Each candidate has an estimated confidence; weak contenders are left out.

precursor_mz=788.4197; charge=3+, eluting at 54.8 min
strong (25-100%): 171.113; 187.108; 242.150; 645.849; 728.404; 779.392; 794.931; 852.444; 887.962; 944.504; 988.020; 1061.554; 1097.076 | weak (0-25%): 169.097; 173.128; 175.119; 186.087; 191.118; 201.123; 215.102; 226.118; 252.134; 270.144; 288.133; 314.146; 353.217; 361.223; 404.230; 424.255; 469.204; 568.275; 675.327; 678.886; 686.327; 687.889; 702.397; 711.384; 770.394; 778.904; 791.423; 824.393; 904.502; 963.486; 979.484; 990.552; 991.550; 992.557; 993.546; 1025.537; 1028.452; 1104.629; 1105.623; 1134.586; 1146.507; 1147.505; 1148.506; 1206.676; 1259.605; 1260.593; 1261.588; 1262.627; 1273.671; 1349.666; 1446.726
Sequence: AVAFSIADGQLPSNTGAGYVIRR
Confidence: confident
Other possibilities: none close
PTMs: none; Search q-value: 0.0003; Precursor neutral mass: 2362.237 Da
Peak labels:
y17^2+: 887.962
y15^2+: 794.931
y19^2+: 988.020
y16^2+: 852.444
y21^2+: 1097.076
b3: 242.150
y20^2+: 1061.554
b2: 171.113
y18^2+: 944.504
y12^2+: 645.849
y9: 992.557
y1: 175.119
y12-NH3: 1273.671
y13^2+: 702.397
internal GQ: 186.087
internal SI-CO: 173.128
internal SI: 201.123

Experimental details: Material from Maribacter sp. MAR_2009_72 was analysed. Conditions of this sample: strain: MAR_2009_72 (DSM 29384); material: cells; medium: HaHa_100V with 0.3 g/L casamino acids; treatment: galactose; dose: 2 g/L; time: harvest at OD600 0.25. Digestion was done with trypsin. Instrument used: Q Exactive HF. Fragmentation used: HCD.